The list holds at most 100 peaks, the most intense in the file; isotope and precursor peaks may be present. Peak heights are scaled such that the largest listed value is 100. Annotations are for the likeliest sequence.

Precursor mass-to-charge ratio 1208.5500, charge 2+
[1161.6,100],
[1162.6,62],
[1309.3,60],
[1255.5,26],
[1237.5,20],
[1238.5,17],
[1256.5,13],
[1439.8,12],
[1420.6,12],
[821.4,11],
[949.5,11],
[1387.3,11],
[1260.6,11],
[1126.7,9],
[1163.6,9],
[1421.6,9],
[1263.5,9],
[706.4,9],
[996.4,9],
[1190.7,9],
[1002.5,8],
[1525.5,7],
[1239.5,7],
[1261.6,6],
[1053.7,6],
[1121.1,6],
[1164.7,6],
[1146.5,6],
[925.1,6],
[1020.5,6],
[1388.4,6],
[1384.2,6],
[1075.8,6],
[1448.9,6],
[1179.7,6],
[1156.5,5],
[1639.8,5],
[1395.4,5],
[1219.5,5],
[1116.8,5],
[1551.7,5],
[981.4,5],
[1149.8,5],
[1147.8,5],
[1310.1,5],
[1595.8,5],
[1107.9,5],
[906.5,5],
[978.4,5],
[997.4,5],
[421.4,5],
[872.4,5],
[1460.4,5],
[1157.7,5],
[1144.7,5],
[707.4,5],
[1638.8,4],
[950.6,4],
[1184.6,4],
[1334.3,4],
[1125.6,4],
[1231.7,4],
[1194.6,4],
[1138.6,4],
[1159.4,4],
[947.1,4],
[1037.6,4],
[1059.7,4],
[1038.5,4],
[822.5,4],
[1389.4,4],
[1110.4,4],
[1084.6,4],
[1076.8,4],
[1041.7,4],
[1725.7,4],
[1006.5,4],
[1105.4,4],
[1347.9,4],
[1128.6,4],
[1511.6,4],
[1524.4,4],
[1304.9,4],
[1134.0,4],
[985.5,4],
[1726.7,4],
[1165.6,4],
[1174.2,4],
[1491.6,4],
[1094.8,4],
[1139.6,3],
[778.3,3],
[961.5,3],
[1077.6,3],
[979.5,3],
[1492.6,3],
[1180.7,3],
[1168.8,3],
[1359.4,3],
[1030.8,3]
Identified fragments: 421.4 (y3 +RVF); 706.4 (y6 +TAI); 821.4 (y7 +D); 949.5 (y8 +Q); 1161.6 (y10 +PD); 1260.6 (y11 +V); 1420.6 (y12 +C(cam)); 1551.7 (y13 +M); 1638.8 (y14 +S); 1725.7 (y15 +S); 778.3 (b7); 996.4 (b9 +SM); 1156.5 (b10 +C(cam)); 1255.5 (b11 +V); 1595.8 (b14 +PDQ); 978.4 (b9-H2O); 1237.5 (b11-H2O); 707.4 (y6 M+1); 822.5 (y7 M+1); 950.6 (y8 M+1); 997.4 (b9 M+1); 1157.7 (b10 M+1); 1162.6 (y10 M+1); 1238.5 (b11-H2O M+1); 1256.5 (b11 M+1); 1261.6 (y11 M+1); 1421.6 (y12 M+1); 1639.8 (y14 M+1); 1726.7 (y15 M+1)
Best candidate: TFQQN(deam)ASSMC(cam)VPDQDTAIRVF [likely]; or TFQQ(deam)NASSMC(cam)VPDQDTAIRVF [long shot]; or TFQ(deam)QNASSMC(cam)VPDQDTAIRVF [long shot]
The doubt is over which residue is modified.
Observed mass: 2415.085 Da

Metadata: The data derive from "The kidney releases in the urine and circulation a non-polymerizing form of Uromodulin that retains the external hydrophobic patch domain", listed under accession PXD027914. The sample comes from Homo sapiens. Conditions of this sample: method: Orbitrap Fusion Lumos, chymotrypsin digest, CID. Proteolysis: chymotrypsin. Acquired with CID fragmentation. Fragment tolerance: 0.5 m/z.